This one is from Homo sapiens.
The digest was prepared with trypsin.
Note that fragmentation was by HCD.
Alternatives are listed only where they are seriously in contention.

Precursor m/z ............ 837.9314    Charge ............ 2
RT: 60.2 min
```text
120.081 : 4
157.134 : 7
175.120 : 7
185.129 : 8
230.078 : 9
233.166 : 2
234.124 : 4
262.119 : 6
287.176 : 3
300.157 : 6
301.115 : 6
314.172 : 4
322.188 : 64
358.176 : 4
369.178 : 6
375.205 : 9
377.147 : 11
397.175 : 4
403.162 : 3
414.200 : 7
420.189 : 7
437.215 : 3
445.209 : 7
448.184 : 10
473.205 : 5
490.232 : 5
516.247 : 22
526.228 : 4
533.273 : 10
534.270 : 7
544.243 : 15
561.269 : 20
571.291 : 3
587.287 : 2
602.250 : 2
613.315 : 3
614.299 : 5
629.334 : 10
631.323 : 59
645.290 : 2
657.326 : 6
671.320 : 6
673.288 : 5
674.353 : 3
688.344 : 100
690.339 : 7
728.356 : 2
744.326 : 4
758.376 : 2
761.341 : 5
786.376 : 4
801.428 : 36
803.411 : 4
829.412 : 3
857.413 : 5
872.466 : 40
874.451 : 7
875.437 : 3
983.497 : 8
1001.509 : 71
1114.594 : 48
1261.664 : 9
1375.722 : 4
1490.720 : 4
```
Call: LADNFIQ[Deamidated]ALGPPDFR (confidence 0.99)
Monoisotopic mass: 1673.8413 Da | Explained intensity: 84% | Species: Homo sapiens | Measured neutral mass: 1673.848 Da | Order not shown by the fragments: L1-A2
Marked peaks: 175.120: y1 | 322.188: y2 | 437.215: y3 | 534.270: y4 | 631.323: y5 | 688.344: y6 | 801.428: y7 | 872.466: y8 | 1001.509: y9 | 1114.594: y10 | 1261.664: y11 | 185.129: b2 | 300.157: b3 | 414.200: b4 | 561.269: b5 | 674.353: b6 | 420.189: y3-NH3 | 613.315: y5-H2O | 614.299: y5-NH3 | 671.320: y6-NH3 | 983.497: y9-H2O | 397.175: b4-NH3 | 544.243: b5-NH3 | 657.326: b6-NH3 | 786.376: b7-NH3 | 857.413: b8-NH3 | 157.134: a2 | 533.273: a5 | 829.412: precursor-NH3(2+) | 230.078: int(DN) | 234.124: int(NF-CO) | 262.119: int(NF) | 301.115: int(ADN) | 314.172: int(IQ[Deamidated]A) | 375.205: int(NFI) | 377.147: int(DNF) | 448.184: int(ADNF) | 490.232: int(DNFI) | 120.081: imm. F